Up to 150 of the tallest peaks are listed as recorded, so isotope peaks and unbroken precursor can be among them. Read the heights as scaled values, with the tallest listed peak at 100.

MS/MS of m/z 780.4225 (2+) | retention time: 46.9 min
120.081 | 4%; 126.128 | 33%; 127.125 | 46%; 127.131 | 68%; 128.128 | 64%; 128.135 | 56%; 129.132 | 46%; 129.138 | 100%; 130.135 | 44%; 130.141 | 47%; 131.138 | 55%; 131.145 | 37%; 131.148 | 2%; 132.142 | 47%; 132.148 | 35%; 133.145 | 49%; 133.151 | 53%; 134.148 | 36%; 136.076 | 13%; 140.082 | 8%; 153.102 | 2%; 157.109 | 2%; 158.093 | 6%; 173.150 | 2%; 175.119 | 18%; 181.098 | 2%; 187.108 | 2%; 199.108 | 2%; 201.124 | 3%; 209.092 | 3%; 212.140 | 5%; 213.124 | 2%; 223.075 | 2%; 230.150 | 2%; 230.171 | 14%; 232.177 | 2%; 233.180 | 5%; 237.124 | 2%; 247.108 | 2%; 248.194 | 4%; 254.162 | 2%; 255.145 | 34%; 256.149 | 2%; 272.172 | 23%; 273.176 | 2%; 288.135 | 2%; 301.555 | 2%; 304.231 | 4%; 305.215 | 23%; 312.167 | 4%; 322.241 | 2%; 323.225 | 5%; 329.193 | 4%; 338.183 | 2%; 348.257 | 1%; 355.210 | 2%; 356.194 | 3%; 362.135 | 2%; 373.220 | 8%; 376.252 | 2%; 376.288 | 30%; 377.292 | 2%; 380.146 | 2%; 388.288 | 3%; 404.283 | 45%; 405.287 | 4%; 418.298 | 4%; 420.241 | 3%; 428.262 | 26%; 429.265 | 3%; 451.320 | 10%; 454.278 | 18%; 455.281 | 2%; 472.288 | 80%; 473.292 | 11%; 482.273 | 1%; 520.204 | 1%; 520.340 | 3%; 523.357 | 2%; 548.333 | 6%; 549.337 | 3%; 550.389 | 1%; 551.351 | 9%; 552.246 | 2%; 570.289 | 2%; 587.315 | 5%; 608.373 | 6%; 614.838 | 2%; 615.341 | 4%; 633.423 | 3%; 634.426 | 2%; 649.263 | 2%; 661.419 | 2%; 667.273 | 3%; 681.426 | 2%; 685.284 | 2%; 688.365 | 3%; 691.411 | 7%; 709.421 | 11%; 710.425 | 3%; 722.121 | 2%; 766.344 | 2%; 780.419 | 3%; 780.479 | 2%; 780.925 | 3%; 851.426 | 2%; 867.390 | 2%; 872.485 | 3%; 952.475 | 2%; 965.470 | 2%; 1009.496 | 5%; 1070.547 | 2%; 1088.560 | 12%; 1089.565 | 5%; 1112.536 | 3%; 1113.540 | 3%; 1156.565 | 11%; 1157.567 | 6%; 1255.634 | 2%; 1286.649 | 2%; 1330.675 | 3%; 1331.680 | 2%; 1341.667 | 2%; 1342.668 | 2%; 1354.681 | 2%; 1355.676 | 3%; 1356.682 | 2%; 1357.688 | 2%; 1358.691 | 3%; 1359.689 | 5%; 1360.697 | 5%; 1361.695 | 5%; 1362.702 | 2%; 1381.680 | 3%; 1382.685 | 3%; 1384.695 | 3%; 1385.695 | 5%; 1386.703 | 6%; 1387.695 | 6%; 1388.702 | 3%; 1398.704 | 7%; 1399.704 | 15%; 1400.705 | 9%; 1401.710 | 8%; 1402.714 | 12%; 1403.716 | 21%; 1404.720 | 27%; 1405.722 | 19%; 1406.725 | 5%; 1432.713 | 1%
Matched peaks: 120.081 is Imm-F; 126.128 is tag reporter; 127.125 is tag reporter; 127.131 is tag reporter; 128.128 is tag reporter; 128.135 is tag reporter; 129.132 is tag reporter; 129.138 is tag reporter; 130.135 is tag reporter; 130.141 is tag reporter; 131.138 is tag reporter; 131.145 is tag reporter; 131.148 is tag reporter; 132.142 is tag reporter; 132.148 is tag reporter; 133.145 is tag reporter; 133.151 is tag reporter; 134.148 is tag reporter; 136.076 is Imm-Y; 157.109 is y1-18; 158.093 is y1-17; 175.119 is y1; 181.098 is internal TP-18; 199.108 is internal TP; 201.124 is internal VT; 254.162 is y2-18; 255.145 is y2-17; 256.149 is y2-17 iso1; 272.172 is y2; 273.176 is y2 iso1; 305.215 is tag ion; 355.210 is y3-18; 356.194 is y3-17; 362.135 is internal YTD-18; 373.220 is y3; 376.288 is a1; 377.292 is a1 iso1; 380.146 is internal YTD; 404.283 is b1; 405.287 is b1 iso1; 454.278 is y4-18; 455.281 is y4-18 iso1; 472.288 is y4; 473.292 is y4 iso1; 523.357 is a2; 551.351 is b2; 570.289 is y5-17; 587.315 is y5; 608.373 is b3; 681.426 is a4; 688.365 is y6; 691.411 is b4-18; 709.421 is b4; 710.425 is b4 iso1; 780.419 is parent^2; 780.925 is parent^2 iso1; 851.426 is y7; 872.485 is b5; 952.475 is y8; 1009.496 is y9; 1070.547 is b7-18; 1088.560 is b7; 1089.565 is b7 iso1; 1156.565 is y10; 1157.567 is y10 iso1
Candidates, best first:
#1 [+304.2071]-VFGTYTDVTPR (confidence 99%)
Modified residues: a TMTpro tag on the N-terminus; Calculated monoisotopic mass: 1558.8316 Da; Precursor error: -0.7 ppm; Intensity explained: 77%; Cleavages seen: 10 of 10; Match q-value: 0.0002; From protein: StAR-related lipid transfer domain containing 7 (Stard7, D3ZXY9); Residues: 192-202; Protein's organism: Rattus norvegicus; Precursor neutral mass: 1558.830 Da

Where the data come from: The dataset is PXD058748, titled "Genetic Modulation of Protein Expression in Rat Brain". organism=Rattus norvegicus. Experimental condition: material: whole brain. Digestion: trypsin. The mass spectrometer used was Orbitrap Fusion, with HCD as the fragmentation method.